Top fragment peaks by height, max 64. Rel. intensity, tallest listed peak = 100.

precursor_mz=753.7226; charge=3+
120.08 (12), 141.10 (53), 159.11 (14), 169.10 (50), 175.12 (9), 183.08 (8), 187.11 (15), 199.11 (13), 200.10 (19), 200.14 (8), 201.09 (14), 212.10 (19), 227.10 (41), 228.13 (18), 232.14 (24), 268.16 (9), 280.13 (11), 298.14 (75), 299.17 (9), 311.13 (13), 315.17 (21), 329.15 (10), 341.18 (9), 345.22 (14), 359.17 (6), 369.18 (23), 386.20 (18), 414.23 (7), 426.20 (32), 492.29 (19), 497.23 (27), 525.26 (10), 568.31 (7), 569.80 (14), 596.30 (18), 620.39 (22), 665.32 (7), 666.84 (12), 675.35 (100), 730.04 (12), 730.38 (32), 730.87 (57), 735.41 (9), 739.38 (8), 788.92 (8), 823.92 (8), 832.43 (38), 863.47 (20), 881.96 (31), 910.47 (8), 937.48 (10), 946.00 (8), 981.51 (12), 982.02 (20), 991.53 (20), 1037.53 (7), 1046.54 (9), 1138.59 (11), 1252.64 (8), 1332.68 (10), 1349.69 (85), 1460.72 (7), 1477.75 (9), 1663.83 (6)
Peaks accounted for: 175.12 -> y1, 232.14 -> y2, 345.22 -> y3, 492.29 -> y4, 620.39 -> y5, 735.41 -> y6, 863.47 -> y7, 991.53 -> y8, 1138.59 -> y9, 569.80 -> y9²⁺, 1252.64 -> y10, 1349.69 -> y11, 675.35 -> y11²⁺, 1477.75 -> y12, 739.38 -> y12²⁺, 788.92 -> y13²⁺, 832.43 -> y14²⁺, 881.96 -> y15²⁺, 946.00 -> y16²⁺, 981.51 -> y17²⁺, 730.04 -> y19³⁺, 169.10 -> b2, 298.14 -> b3, 369.18 -> b4, 497.23 -> b5, 596.30 -> b6, 910.47 -> b9, 1332.68 -> y11-NH3, 666.84 -> y11-NH3²⁺, 1460.72 -> y12-NH3, 730.87 -> y12-NH3²⁺, 823.92 -> y14-NH3²⁺, 937.48 -> y16-NH3²⁺, 1037.53 -> y18-NH3²⁺, 280.13 -> b3-H2O, 665.32 -> b7-H2O, 141.10 -> a2, 341.18 -> a4, 568.31 -> a6, 159.11 -> internal-VS-CO, 183.08 -> internal-EA-H2O, 187.11 -> internal-VS, 199.11 -> internal-PE-CO, 200.10 -> internal-AQ, 200.14 -> internal-QV-CO, 201.09 -> internal-EA, 212.10 -> internal-PN, 227.10 -> internal-PE, 228.13 -> internal-QV, 299.17 -> internal-AQV, 311.13 -> internal-EAQ-H2O, 315.17 -> internal-QVS, 329.15 -> internal-EAQ, 359.17 -> internal-PNF, 386.20 -> internal-AQVS, 414.23 -> internal-QVSV, 426.20 -> internal-PEAQ, 525.26 -> internal-PEAQV, 120.08 -> F immonium, 982.02 -> y17²⁺ 13C
Peptide: APEAQVSVQPNFQQDKFLGR
Reliability: 0.99
Other contenders: none found
PTMs: none | Monoisotopic mass: 2258.1444 Da | Matched intensity: 95% | Cleavages seen: 19 of 19 | Precursor neutral mass: 2258.146 Da | Residues the ladder does not order: none

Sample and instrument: This sample is of Homo sapiens origin. Recorded for this sample: material: urine; clinical group: healthy; extract: protein fraction (ultrafiltration retentate, digested); fraction: fraction 6; method: LC-MS/MS, Q Exactive. Fragmentation technique: HCD.